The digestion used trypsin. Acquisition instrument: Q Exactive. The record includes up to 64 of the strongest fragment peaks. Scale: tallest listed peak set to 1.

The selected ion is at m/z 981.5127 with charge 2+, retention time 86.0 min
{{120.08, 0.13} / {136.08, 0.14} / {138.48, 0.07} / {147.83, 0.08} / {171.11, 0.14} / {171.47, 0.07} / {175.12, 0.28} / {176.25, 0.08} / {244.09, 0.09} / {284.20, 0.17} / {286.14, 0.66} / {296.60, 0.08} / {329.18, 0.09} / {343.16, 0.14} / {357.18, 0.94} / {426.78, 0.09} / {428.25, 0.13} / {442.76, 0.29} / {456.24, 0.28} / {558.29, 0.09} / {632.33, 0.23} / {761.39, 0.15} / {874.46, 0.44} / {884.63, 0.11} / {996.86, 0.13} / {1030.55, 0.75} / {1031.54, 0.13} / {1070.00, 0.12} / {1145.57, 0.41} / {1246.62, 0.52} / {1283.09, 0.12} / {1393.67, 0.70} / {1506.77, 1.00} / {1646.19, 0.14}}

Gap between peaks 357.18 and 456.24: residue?
Difference 99.06, in line with valine (V) (residue mass 99.07).

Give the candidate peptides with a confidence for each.
GDIAVLFTDGVIETLNER
Posterior probability: 99%

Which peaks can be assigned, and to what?
175.12 y1, 632.33 y5, 761.39 y6, 874.46 y7, 1030.55 y9, 1145.57 y10, 1246.62 y11, 1393.67 y12, 1506.77 y13, 286.14 b3, 357.18 b4, 456.24 b5, 329.18 a4, 428.25 a5, 171.11 internal AV, 244.09 internal NE, 284.20 internal IAV, 120.08 F immonium

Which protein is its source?
PPM-type phosphatase domain-containing protein (HMPREF9195_01936, A0AA87TEH6, Treponema medium), residues 480 to 497.

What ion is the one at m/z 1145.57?
m/z 1145.57 represents y10, namely the last 10 residues (DGVIETLNER), charge 1+.

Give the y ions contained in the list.
y1, y5, y6, y7, y9, y10, y11, y12 and y13.